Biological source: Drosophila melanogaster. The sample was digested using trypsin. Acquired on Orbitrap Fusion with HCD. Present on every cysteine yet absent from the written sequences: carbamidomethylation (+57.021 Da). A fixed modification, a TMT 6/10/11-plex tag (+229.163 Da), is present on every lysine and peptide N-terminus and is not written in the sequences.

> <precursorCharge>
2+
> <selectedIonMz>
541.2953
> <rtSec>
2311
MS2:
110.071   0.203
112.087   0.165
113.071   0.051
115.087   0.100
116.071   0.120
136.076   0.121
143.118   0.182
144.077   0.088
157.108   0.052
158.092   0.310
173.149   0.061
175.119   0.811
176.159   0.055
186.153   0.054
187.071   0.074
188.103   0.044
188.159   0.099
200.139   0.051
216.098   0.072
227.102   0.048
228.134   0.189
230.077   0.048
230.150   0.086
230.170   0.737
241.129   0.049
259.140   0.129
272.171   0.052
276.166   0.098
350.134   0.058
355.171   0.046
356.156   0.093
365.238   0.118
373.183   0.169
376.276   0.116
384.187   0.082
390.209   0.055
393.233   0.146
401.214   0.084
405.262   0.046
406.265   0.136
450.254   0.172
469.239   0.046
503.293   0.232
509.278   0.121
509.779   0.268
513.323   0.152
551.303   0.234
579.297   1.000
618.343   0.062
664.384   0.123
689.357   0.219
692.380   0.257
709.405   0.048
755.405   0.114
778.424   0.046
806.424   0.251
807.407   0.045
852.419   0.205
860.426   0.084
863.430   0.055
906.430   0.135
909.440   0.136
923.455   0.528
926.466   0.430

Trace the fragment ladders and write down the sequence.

The precursor appears at m/z 541.2953 with charge 2+; its neutral mass is 1080.576 Da.

y ladder from the C-terminus, baseline water + proton = 19.018:
y1 175.119: +156.101 = R
y2 276.166: +101.047 = T
y3 390.209: +114.043 = N
y4 503.293: +113.084 = L/I
y? 689.357: +186.064 = a gap (could be W, or A + D, or E + G, in either order)
Last y -> MH+ (whole peptide): 392.23 = Y with the terminal +229.16

b ions in order from the N-terminus, measured from a proton (1.007):
b1 393.233: +392.226 = Y with the terminal +229.16
b2 450.254: +57.021 = G
b3 579.297: +129.043 = E
b4 692.380: +113.083 = L/I
b5 806.424: +114.044 = N
End of the b ladder to MH+ - H2O: 257.15 = a gap (could be R + T, in either order)

Assigned peptide YGEINTR, theoretical mass 1080.577 Da. The masses do not tell L from I, so that choice is not read from the ladders.

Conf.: near certain, 99%
Annotation:
imm R-NH3: 112.087
imm Y: 136.076
y1-H2O: 157.108
y1-NH3: 158.092
y1: 175.119
int. GE: 187.071
int. NT-CO: 188.103
int. IN-CO: 200.139
int. NT: 216.098
int. IN: 228.134
cleaved tag: 230.170
y2-NH3: 259.140
y2: 276.166
a1: 365.238
y3-NH3: 373.183
y3: 390.209
b1: 393.233
b2: 450.254
y4: 503.293
a3: 551.303
b3: 579.297
a4: 664.384
y6: 689.357
b4: 692.380
a5: 778.424
b5: 806.424